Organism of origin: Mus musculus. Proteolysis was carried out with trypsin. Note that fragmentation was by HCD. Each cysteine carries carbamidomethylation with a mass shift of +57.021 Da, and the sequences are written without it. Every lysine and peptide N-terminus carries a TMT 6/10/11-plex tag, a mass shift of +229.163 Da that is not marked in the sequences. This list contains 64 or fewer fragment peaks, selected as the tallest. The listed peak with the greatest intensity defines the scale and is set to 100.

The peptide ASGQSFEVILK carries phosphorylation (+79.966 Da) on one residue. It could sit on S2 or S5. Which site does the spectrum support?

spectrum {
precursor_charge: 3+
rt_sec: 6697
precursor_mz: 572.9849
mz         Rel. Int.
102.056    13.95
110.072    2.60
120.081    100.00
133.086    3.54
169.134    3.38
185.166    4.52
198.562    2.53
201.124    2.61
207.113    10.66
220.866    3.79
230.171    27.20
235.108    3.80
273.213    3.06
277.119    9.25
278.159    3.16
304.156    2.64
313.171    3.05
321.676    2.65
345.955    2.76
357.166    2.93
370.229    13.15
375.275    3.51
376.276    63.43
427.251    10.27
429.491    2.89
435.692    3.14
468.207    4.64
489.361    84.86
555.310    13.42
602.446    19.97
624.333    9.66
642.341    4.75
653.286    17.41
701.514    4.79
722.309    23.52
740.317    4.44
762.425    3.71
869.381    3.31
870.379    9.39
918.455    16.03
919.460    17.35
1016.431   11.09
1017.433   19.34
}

S2 accounts for b2 at 468.207 and b4 at 653.286, which S5 cannot do. With the modification at S2, the peptide reads AS[Phospho]GQSFEVILK.

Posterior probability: 99%
Ion assignments: E immonium 102.056; F immonium 120.081; int SF-CO 207.113; tag ion 230.171; int SF 235.108; a1 273.213; int FE 277.119; b2-H3PO4 370.229; y1 376.276; b3-H3PO4 427.251; b2 468.207; y2 489.361; b4-H3PO4 555.310; y3 602.446; b5-H3PO4 642.341; b4 653.286; y4 701.514; b5-H2O 722.309; b5 740.317; b6-H2O 869.381; b7-H3PO4 918.455; b7-H3PO4 isotope 919.460; b7 1016.431